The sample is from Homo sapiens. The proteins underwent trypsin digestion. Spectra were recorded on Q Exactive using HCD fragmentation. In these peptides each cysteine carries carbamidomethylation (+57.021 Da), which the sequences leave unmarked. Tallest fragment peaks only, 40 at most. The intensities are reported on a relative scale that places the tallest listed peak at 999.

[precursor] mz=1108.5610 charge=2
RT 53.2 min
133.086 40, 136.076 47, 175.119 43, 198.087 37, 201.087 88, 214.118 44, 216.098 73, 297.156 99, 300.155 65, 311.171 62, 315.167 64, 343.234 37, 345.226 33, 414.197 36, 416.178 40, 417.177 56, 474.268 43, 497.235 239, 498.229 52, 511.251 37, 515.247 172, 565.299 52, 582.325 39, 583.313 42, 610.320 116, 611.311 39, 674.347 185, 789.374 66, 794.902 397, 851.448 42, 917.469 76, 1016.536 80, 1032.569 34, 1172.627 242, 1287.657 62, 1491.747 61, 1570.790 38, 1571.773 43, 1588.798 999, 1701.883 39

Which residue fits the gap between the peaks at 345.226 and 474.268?
Here the gap is 129.042, a match for glutamate (E) with its residue mass of 129.043.

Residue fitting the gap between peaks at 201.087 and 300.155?
Gap 99.068: valine (V), residue mass 99.068.

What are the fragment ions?
175.12 [y1] | 198.09 [internal NT-H2O] | 201.09 [b2] | 214.12 [internal VN] | 216.10 [internal NT] | 297.16 [internal VNT-H2O] | 300.16 [b3] | 315.17 [internal VNT] | 345.23 [y3] | 414.20 [b4] | 417.18 [internal PGFD] | 474.27 [y4] | 497.24 [b5-H2O] | 515.25 [b5] | 610.32 [b6-H2O] | 674.35 [y6] | 789.37 [y7] | 794.90 [y15++] | 851.45 [y16++] | 917.47 [y8] | 1016.54 [y9] | 1172.63 [y11] | 1287.66 [y12] | 1491.75 [y14] | 1570.79 [y15-H2O] | 1571.77 [y15-NH3] | 1588.80 [y15] | 1701.88 [y16]

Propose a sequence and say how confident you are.
AEVNTIPGFDGVVKDAEEAVR
ID confidence: 0.99

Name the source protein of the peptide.
Propionyl-CoA carboxylase alpha chain, mitochondrial (PCCA, P05165), residues 187 to 207.

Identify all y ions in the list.
y1, y3, y4, y6, y7, y8, y9, y11, y12, y14, y15 and y16.

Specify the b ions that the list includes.
b2, b3, b4 and b5.

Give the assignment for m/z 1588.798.
The signal at m/z 1588.798 is annotated y15: the last 15 residues (PGFDGVVKDAEEAVR), charge 1+.